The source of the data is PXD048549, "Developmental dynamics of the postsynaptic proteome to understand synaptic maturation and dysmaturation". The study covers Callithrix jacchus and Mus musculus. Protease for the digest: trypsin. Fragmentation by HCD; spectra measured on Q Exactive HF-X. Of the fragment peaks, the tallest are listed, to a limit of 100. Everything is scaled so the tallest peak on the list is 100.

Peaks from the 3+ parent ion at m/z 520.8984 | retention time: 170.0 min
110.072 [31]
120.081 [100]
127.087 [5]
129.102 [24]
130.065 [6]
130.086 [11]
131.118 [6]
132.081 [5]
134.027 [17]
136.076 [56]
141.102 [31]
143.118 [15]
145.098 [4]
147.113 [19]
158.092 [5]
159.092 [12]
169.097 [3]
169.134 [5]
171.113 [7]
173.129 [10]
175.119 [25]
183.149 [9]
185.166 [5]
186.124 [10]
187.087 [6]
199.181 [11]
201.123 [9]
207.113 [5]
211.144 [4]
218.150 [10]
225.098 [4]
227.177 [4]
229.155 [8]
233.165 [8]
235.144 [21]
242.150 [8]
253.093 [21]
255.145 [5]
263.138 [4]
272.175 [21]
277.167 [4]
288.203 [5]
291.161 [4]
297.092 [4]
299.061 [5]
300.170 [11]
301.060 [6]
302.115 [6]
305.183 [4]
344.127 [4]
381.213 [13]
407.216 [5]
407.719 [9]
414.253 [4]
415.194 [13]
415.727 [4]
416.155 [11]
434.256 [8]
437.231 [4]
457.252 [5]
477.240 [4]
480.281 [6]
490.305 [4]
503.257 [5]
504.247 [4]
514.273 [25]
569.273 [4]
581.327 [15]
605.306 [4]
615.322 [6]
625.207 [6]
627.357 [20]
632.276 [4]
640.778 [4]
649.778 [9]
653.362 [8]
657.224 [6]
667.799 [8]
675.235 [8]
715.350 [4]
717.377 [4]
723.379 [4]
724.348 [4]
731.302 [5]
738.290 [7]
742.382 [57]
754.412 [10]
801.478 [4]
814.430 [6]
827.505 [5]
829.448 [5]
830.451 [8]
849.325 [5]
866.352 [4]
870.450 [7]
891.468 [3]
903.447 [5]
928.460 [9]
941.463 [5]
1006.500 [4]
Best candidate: VYC(+58.01)MDHTYTTIR
Certainty: confident, 99%
Chemical formula: C67H101N17O22S2 | Monoisotopic mass: 1559.6748 Da | Precursor mass error: -0.9 ppm | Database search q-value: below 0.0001 | Protein match: Rap guanine nucleotide exchange factor 4 (RAPGEF4, A0A8I3WHL1) | Residues: 680-691 | Stretches of unproven order: none
Marked peaks:
110.072 imm. H
136.076 imm. Y
158.092 y1-NH3
175.119 y1
186.124 y3-H2O²⁺
235.144 a2
263.138 b2
288.203 y2
437.231 y7-H2O²⁺
490.305 y4
569.273 y9²⁺
640.778 y10-H2O²⁺
649.778 y10²⁺
653.362 y5
731.302 y11²⁺
754.412 y6
891.468 y7
1006.500 y8